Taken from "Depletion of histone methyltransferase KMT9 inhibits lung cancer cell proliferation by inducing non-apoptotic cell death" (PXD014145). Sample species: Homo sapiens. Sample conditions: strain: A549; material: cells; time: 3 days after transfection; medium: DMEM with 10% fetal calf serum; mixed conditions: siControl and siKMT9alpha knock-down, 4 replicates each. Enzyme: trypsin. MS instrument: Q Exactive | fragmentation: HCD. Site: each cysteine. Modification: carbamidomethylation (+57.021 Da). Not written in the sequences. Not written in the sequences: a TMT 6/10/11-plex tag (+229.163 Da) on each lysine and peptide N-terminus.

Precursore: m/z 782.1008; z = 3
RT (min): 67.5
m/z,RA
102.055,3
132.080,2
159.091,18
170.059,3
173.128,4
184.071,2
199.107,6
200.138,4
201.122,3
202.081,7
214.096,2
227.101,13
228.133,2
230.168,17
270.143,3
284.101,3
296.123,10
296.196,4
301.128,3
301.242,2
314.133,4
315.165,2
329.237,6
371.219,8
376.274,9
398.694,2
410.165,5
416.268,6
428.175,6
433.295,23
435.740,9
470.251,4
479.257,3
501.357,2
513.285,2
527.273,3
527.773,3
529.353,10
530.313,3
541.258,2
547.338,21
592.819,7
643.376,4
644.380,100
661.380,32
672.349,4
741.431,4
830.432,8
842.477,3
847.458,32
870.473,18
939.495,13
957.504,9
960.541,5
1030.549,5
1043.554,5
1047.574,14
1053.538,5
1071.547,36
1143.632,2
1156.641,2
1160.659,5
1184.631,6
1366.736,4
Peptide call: VSIDPESNIISIWNNGK (confident)
Modifications: only the fixed ones
Explained intensity: 88%
Cleavages seen: 16 of 16
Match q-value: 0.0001
Species: Homo sapiens
Precursor neutral mass: 2343.281 Da
Stretches of unproven order: none
Interpreted peaks: 644.380 = b4, 1071.547 = b8, 847.458 = y5, 661.380 = y4, 433.295 = y2, 547.338 = y3, 159.091 = imm W, 870.473 = b6, 230.168 = cleaved tag, 1047.574 = y7, 227.101 = internal PE, 939.495 = b7-H2O, 296.123 = internal PES-H2O, 529.353 = b3, 957.504 = b7, 376.274 = y1, 830.432 = y5-NH3, 202.081 = internal SN, 1184.631 = b9, 329.237 = b1, 416.268 = b2, 428.175 = internal PESN, 199.107 = internal PE-CO, 1160.659 = y8, 960.541 = y6, 1053.538 = b8-H2O, 1030.549 = y7-NH3, 1043.554 = a8, 1366.736 = b11-H2O, 173.128 = internal SI-CO, 200.138 = internal NI-CO, 314.133 = internal PES, 741.431 = b5, 201.122 = internal SI, 102.055 = imm E, 530.313 = y3-NH3, 842.477 = a6, 301.128 = internal WN, 301.242 = a1, 1156.641 = a9, 1143.632 = y8-NH3, 501.357 = a3, 184.071 = internal SN-H2O, 228.133 = internal NI, 315.165 = internal SNI, 541.258 = internal PESNI